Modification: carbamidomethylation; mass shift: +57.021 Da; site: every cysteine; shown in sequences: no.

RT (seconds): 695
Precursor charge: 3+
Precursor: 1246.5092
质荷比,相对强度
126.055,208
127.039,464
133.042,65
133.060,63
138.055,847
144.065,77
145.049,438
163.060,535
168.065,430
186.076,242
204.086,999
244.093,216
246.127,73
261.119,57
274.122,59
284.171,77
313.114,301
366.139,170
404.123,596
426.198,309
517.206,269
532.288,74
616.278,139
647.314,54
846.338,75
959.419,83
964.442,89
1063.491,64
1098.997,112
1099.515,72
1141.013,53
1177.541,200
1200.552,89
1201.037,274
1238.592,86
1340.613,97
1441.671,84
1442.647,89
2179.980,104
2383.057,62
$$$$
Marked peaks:
* 284.171 = y2
* 532.288 = y4
* 647.314 = y5
* 1238.592 = y10
* 244.093 = b2
* 404.123 = b3
* 517.206 = b4
* 616.278 = b5
* 846.338 = b7
* 959.419 = b8
* 138.055 = ox HexNAc fragment
* 144.065 = ox HexNAc fragment
* 168.065 = ox HexNAc-2H2O
* 186.076 = ox HexNAc-H2O
* 204.086 = ox HexNAc
* 366.139 = ox HexHexNAc
* 1098.997 = Y0²⁺
* 1200.552 = Y1²⁺
* 246.127 = int(CI-CO)
* 274.122 = int(CI)
* 133.042 = imm. C(cam)
Candidates, best first:
#1 DQCIVDDITYNVN(HexNAc2Hex7)DTFHK (90%)
Modifications: an N-glycan of composition HexNAc2Hex7 on N13 | Formula: C152H237N27O79S | Intensity explained: 58% | Order not shown by the fragments: D1-Q2, T9-N13, T15-F16, H17-K18

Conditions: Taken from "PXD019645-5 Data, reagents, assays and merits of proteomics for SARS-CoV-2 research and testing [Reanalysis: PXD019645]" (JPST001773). The enzyme used for digestion was trypsin. Analysis was carried out on Orbitrap Fusion Lumos.